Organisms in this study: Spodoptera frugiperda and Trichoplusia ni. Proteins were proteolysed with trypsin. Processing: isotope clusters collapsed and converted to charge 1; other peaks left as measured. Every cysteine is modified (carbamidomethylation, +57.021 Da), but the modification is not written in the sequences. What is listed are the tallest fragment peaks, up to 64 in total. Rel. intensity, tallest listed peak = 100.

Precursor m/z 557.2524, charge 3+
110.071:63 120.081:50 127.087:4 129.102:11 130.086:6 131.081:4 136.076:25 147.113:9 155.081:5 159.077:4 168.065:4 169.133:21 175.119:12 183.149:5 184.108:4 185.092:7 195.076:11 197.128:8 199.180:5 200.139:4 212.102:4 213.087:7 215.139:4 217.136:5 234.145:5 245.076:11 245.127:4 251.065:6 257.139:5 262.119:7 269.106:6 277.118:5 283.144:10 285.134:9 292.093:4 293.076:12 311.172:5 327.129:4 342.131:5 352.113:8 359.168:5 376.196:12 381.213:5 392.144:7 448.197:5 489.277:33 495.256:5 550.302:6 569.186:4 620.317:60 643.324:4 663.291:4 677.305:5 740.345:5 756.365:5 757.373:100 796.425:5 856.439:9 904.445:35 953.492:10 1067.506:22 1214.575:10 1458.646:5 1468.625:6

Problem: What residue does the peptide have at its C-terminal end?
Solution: Arginine, i.e. R.

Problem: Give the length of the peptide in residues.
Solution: Length: 13 residues.

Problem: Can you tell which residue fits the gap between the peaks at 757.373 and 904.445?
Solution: The spacing comes out at 147.072. That corresponds to phenylalanine (F), residue mass 147.068.

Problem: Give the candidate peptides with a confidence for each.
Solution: NPDEFYFHMINSR
Reliability: 99%

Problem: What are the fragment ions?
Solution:
y1	175.119
y3	376.196
y4	489.277
y5	620.317
y6	757.373
y7	904.445
y8	1067.506
y9	1214.575
y11	1458.646
b2	212.102
b3	327.129
y2-17	245.127
y3-17	359.168
y6-17	740.345
b2-17	195.076
a2	184.108
internal PD-28	185.092
internal PD	213.087
internal DE	245.076
internal FH-28	257.139
internal HM	269.106
internal EF	277.118
internal FH	285.134
internal PDE	342.131
internal DEF	392.144
internal YFH	448.197
imm(H)	110.071
imm(F)	120.081
imm(Y)	136.076

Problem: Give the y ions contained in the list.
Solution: y1, y3, y4, y5, y6, y7, y8, y9 and y11.

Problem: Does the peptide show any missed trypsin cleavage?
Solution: There are none.

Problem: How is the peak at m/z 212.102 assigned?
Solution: The ion observed at m/z 212.102 is b2. It represents the first 2 residues (NP), charge 1+.